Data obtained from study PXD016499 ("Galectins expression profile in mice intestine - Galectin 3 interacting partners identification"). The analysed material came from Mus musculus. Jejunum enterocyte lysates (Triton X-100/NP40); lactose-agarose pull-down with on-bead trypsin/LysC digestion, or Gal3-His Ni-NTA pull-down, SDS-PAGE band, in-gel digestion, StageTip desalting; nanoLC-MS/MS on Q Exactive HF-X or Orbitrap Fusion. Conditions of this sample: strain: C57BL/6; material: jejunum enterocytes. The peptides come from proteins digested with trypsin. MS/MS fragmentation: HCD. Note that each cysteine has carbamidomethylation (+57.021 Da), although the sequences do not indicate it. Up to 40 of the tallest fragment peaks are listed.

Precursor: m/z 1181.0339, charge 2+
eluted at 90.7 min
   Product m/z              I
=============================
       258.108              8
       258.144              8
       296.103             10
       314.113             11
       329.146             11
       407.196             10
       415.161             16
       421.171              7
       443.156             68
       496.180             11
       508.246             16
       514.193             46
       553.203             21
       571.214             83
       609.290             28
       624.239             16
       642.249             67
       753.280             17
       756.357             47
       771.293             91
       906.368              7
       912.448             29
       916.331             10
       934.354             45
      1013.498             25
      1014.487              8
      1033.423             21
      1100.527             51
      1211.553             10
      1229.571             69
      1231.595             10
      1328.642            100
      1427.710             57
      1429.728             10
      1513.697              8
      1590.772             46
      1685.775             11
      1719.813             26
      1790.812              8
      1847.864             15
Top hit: DEGFNITAGIDEETGFVYGGNR
Confidence: 60%
Runners-up: another sequence or form, probability 40%
Observed mass: 2360.053 Da
Identified fragments: 1211.553 = y11-NH3; 1513.697 = y14; 1685.775 = y16